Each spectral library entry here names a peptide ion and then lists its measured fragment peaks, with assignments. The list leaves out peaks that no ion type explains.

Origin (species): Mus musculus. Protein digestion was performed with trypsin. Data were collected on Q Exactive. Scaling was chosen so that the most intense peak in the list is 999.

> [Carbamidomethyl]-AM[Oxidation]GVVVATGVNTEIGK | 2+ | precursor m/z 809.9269
204.13 83 y2
212.10 81 b2-64
276.10 839 b2
317.22 83 y3
333.12 999 b3
404.20 896 a4
432.19 999 b4
531.26 327 b5
547.31 101 y5
661.35 288 y6
817.44 302 y8
918.49 329 y9
989.53 867 y10
1088.60 764 y11
1187.67 633 y12
1343.75 333 y14
Confidence: 0.85

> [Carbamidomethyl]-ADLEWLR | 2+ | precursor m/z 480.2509
158.09 45 y1-17
159.09 119 immonium W
175.12 310 y1
201.12 71 internal-DL-28
215.14 36 internal-LE-28
216.10 180 a2
229.12 46 internal-DL
243.13 61 internal-LE
244.09 449 b2
271.18 139 y2-17
288.13 19 internal-EW-28
288.20 125 y2
298.12 38 internal-EW-18
316.13 50 internal-EW
357.18 20 b3
358.16 58 internal-DLE
429.21 66 internal-LEW
457.26 82 y3-17
474.28 633 y3
544.24 21 internal-DLEW
585.31 106 y4-18
603.32 679 y4
716.41 999 y5
813.42 39 y6-18
814.41 38 y6-17
831.44 642 y6
Confidence: 0.85